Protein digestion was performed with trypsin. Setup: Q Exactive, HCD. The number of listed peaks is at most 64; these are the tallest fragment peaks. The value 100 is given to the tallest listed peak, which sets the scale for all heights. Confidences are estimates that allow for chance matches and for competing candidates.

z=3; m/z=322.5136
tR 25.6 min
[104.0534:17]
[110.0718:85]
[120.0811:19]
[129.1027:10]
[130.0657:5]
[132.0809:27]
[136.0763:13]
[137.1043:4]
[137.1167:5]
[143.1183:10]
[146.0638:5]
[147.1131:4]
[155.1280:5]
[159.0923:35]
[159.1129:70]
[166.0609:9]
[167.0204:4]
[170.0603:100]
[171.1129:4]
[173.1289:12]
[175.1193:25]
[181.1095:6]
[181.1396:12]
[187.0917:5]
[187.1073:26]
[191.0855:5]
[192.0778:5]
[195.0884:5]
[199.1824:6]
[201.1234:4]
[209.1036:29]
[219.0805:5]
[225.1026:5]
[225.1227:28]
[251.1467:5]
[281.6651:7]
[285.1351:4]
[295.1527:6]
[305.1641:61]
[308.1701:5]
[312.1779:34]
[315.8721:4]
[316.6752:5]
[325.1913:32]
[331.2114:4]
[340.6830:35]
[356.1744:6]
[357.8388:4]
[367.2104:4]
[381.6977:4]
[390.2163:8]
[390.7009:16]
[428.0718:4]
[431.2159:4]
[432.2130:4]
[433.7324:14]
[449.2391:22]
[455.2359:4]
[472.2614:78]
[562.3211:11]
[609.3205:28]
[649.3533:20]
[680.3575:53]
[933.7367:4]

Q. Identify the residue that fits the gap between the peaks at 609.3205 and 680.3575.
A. Delta = 71.0370; match: alanine (A) (residue mass 71.0371).

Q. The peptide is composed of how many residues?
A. It has 9 residues.

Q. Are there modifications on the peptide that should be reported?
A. Yes. On the peptide: a heavy SILAC label on R9.

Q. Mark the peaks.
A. 110.0718 (imm(H)); 120.0811 (imm(F)); 143.1183 (int(VA-CO)); 159.1129 (a2); 171.1129 (int(VA)); 181.1095 (int(AH-CO)); 181.1396 (y1); 187.1073 (b2); 209.1036 (int(AH)); 251.1467 (y2-NH3); 285.1351 (int(HF)); 305.1641 (y5 2+); 308.1701 (y3-NH3); 325.1913 (y3); 340.6830 (y6 2+); 356.1744 (int(AHF)); 390.2163 (y7 2+); 433.7324 (y8 2+); 455.2359 (y4-NH3); 472.2614 (y4); 609.3205 (y5); 680.3575 (y6)

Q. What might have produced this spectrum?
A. VSVAHFGSR[+6.0201] (firm, 99%)

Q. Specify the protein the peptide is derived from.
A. LLGL scribble cell polarity complex component 2 (LLGL2, Q6P1M3), residues 846 to 854.

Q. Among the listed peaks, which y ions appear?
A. y1, y3, y4, y5, y6, y7 and y8.

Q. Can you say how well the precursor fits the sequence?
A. With a calculated m/z of 322.5135, the error comes to +0.4 ppm.